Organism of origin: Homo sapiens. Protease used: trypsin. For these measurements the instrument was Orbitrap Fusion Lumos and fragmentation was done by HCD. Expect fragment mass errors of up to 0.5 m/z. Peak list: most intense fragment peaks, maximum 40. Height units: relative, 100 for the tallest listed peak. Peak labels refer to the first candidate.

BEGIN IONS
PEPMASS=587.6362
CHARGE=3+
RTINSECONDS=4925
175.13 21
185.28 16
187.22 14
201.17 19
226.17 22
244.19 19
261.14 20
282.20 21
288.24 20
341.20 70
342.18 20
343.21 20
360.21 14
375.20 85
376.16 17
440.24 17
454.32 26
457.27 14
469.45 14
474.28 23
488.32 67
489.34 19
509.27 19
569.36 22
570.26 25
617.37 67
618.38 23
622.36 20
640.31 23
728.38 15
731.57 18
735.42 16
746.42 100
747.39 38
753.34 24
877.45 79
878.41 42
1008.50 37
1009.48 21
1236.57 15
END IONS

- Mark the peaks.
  [(175.13, "y1"), (288.24, "y2"), (375.20, "y3"), (488.32, "y4"), (617.37, "y5"), (746.42, "y6"), (877.45, "y7"), (1008.50, "y8"), (1236.57, "y10"), (731.57, "y12(2+)"), (201.17, "b2"), (640.31, "b6"), (753.34, "b7"), (282.20, "b3-H2O"), (622.36, "b6-H2O"), (735.42, "b7-H2O"), (728.38, "y6-H2O or b13-H2O(2+)"), (376.16, "y3 iso1"), (489.34, "y4 iso1"), (618.38, "y5 iso1"), (747.39, "y6 iso1"), (878.41, "y7 iso1"), (1009.48, "y8 iso1")]

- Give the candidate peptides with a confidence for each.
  {"LSVPQDLMMEELSLR": "secure, 99%"}

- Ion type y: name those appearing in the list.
  y1, y2, y3, y4, y5, y6, y7, y8, y10 and y12.

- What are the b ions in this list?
  b2, b6 and b7.